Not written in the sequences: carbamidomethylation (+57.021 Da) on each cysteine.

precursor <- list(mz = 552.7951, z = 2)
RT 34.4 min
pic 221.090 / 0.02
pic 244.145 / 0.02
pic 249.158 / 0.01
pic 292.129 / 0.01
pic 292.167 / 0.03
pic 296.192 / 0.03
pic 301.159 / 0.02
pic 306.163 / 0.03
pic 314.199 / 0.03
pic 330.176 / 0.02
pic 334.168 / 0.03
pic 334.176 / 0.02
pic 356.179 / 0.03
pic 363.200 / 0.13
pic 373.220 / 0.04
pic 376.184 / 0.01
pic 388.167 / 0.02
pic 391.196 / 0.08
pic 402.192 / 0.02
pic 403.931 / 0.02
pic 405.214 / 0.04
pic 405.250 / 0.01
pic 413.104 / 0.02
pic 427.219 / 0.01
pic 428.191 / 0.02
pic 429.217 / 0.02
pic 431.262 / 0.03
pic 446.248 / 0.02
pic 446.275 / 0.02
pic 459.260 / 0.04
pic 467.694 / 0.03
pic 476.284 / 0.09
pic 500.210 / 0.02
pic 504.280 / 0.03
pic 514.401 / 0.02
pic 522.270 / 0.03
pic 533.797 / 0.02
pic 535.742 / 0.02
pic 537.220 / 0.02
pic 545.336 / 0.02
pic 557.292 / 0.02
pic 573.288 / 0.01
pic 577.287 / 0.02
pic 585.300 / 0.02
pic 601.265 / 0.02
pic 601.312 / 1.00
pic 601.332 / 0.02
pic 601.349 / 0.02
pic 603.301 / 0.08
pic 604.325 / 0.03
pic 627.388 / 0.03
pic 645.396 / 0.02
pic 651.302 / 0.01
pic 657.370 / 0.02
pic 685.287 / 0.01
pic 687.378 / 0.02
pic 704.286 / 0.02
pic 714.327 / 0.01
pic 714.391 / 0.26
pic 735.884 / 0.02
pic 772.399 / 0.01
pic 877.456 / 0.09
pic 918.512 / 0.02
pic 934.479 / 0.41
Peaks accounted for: 373.220 is y3 +PTR, 601.312 is y5 +PM, 301.159 is y5^2, 714.391 is y6 +L, 877.456 is y7 +Y, 934.479 is y8 +G, 391.196 is b4, 504.280 is b5 +L, 601.332 is b6 +P, 363.200 is a4, 476.284 is a5, 221.090 is GY internal, 334.176 is GYL internal
Call: AVGYLPMPTR (confidence 0.99)
Precursor mass error: -3.7 ppm
Matched intensity: 67%
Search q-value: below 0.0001
Protein's organism: Caulobacter vibrioides
Order not shown by the fragments: A1-V2, P8-R10

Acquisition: This sample is of Caulobacter vibrioides NA1000 origin. The protease used was trypsin. Measurements were performed with timsTOF Pro as the instrument.